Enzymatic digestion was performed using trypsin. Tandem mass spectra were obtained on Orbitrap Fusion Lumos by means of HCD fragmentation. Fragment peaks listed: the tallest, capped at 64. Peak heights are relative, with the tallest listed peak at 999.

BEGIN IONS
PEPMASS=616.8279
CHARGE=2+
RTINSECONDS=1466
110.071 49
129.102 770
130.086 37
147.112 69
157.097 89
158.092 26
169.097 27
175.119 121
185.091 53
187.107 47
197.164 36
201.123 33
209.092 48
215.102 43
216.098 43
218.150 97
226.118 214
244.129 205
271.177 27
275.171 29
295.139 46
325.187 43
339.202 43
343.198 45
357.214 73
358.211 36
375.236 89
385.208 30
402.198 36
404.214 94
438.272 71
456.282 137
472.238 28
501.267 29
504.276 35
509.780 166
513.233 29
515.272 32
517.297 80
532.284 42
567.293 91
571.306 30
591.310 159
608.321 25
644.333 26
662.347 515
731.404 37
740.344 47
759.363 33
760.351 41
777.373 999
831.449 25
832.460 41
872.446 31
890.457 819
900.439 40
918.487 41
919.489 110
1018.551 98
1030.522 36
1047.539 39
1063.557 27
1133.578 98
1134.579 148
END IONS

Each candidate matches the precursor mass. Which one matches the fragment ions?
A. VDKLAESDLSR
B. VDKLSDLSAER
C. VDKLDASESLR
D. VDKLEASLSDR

VDKLDASESLR, labeled C. Matched b and y ions per candidate: 11 for A, 10 for B, 15 for C and 10 for D.

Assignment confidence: 99%
Peaks accounted for:
777.373 y7
890.457 y8
662.347 y6
244.129 int(DK)
509.780 y9^2
591.310 y5
456.282 b4
175.119 y1
1018.551 y9
1133.578 y10
567.293 y10^2
375.236 y3
357.214 int(DKL)
438.272 b4-H2O
187.107 a2
343.198 b3
215.102 b2
325.187 b3-H2O
760.351 y7-NH3
358.211 y3-NH3
504.276 y4
759.363 y7-H2O
201.123 int(SL)
872.446 y8-H2O
571.306 b5
501.267 y9-NH3^2
472.238 int(DKLD)
271.177 y2-NH3
158.092 y1-NH3
644.333 y6-H2O